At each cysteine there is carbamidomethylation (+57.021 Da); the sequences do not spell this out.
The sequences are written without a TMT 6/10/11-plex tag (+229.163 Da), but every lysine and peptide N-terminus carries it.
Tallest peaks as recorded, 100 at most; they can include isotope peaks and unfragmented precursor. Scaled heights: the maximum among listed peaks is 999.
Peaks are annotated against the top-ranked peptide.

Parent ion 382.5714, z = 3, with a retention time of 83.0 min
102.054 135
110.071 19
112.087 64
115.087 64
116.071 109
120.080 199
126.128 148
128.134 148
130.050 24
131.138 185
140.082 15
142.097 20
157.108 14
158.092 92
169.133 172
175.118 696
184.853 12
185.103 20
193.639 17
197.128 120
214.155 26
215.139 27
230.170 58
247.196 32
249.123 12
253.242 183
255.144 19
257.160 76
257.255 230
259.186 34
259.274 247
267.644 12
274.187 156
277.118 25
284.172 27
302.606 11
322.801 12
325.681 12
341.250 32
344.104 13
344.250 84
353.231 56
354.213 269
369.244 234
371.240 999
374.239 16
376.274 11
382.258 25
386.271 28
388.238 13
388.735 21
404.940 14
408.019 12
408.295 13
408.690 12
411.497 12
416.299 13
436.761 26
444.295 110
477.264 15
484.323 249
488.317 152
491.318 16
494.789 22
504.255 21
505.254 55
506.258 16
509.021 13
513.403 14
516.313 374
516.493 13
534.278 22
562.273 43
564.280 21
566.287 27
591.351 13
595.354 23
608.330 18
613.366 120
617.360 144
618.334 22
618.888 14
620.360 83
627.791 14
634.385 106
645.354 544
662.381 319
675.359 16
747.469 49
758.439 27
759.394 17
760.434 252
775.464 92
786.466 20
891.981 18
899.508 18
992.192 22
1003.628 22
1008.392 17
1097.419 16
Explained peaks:
y1 +R: 175.118
y2 +V: 274.187
y3 +P: 371.240
y4 +I: 484.323
y5 +E: 613.366
y6 +F: 760.434
b1 +R: 386.271
b1^2: 193.639
b3 +FE: 662.381
b4 +I: 775.464
b4^2: 388.238
b5^2 +P: 436.761
y1-H2O: 157.108
y1-NH3: 158.092
y2-NH3: 257.160
y3-H2O: 353.231
y3-NH3: 354.213
y5-H2O: 595.354
b2-NH3: 516.313
b3-NH3: 645.354
b4-NH3: 758.439
a3: 634.385
a4: 747.469
internal-PV-CO: 169.133
internal-PV: 197.128
internal-FE-CO: 249.123
internal-FE: 277.118
Imm-E: 102.054
Imm-R-NH3: 112.087
Imm-F: 120.080
tag ion: 230.170
reporter: 126.128
reporter: 128.134
reporter: 131.138
First choice: RFEIPVR
Assignment confidence: 99%
Mods: only the fixed ones
Formula: C50[13C]4H89N14[15N]O12
Theoretical neutral mass: 1144.6920 Da
Cleavages seen: 6 of 6
From protein: Calponin-homology (CH) domain-containing protein (MGAL_10B092334B, A0A8B6CDM1)
Neutral mass: 1144.692 Da
Residues the ladder does not order: none

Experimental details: In terms of species, the sample is from Mytilus galloprovincialis. Recorded for this sample: run type: fraction series; material: gills; mixed conditions: control, solvent control (acetone) and TDCPP 10 µg/L at 7 and 28 days; extract: high pH reversed-phase peptide fraction; fraction: fraction 7. The protease here was trypsin. These spectra were measured on LTQ Orbitrap Elite.